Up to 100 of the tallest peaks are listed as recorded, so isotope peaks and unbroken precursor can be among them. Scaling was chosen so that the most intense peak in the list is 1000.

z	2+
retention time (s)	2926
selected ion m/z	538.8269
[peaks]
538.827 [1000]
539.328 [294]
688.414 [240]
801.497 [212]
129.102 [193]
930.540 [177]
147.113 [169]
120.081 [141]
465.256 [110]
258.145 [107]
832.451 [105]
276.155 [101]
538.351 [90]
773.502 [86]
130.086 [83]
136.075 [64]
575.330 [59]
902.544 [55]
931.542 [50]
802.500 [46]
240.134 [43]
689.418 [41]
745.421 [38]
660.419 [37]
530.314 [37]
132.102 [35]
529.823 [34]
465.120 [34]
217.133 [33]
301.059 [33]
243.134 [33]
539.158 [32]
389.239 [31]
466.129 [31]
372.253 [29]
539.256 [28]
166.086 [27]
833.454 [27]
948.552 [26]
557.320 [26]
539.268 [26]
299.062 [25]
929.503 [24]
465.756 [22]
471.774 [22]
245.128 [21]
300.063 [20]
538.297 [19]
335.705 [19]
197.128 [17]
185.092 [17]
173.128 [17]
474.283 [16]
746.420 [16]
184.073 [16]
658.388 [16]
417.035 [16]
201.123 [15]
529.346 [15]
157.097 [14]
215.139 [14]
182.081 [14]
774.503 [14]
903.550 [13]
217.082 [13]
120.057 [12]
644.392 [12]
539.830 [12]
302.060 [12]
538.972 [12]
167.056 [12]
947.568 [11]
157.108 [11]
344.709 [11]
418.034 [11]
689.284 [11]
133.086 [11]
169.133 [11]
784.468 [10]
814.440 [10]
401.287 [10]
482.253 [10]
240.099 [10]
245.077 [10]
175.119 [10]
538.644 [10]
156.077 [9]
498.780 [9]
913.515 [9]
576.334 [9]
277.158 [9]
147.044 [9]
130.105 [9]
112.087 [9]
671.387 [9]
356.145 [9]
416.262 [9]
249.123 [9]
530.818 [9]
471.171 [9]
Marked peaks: 112.09 [imm(R-NH3)] | 120.08 [imm(F)] | 129.10 [y1-H2O+] | 130.09 [y1-NH3+] | 130.11 [y1-H2O+ M+1] | 147.11 [y1+] | 197.13 [int(TL-H2O)] | 215.14 [int(TL)] | 243.13 [int(LE)] | 249.12 [int(FT)] | 258.15 [y2-H2O+] | 276.16 [y2+] | 277.16 [y2+ M+1] | 335.71 [b6-H2O++] | 344.71 [b6++] | 389.24 [y3+] | 474.28 [b4+] | 529.82 [parent-H2O++] | 530.31 [parent-NH3++] | 530.82 [parent-NH3++ M+1] | 538.83 [parent++] | 557.32 [b5-H2O+] | 575.33 [b5+] | 576.33 [b5+ M+1] | 660.42 [a6+] | 671.39 [b6-NH3+] | 688.41 [b6+] | 689.42 [b6+ M+1] | 773.50 [a7+] | 774.50 [a7+ M+1] | 784.47 [b7-NH3+] | 801.50 [b7+] | 802.50 [b7+ M+1] | 902.54 [a8+] | 903.55 [a8+ M+1] | 913.52 [b8-NH3+] | 930.54 [b8+] | 931.54 [b8+ M+1]
Interpretation: RVAFTLLEK [secure]
PTMs: none
Formula: C50H85N13O13
Monoisotopic mass: 1075.6390 Da
Precursor error: +0.2 ppm
Bond coverage: 5 of 8
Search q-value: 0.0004
Protein: Synaptobrevin homolog YKT6 (YKT6, O15498)
Residues: 88-96
Precursor neutral mass: 1075.639 Da

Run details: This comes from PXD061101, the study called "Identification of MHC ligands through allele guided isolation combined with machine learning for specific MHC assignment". The sample originates from Homo sapiens. W6/32 immunoprecipitation of MHC class I from CHAPS lysates, TFA elution, split onto C18 Sep-Pak with 5/20/35/50% ACN or sequential elution, C18 desalting; nanoLC (EASY-nLC 1200, C18-AQ, 44 min) on Orbitrap Exploris 480 / Q Exactive, DDA. Recorded for this sample: strain: LP-1; material: cell line MHC class I immunopeptides; extract: 50% acetonitrile C18 elution. No protease digestion was performed before the peptides were measured. MS/MS fragmentation: HCD.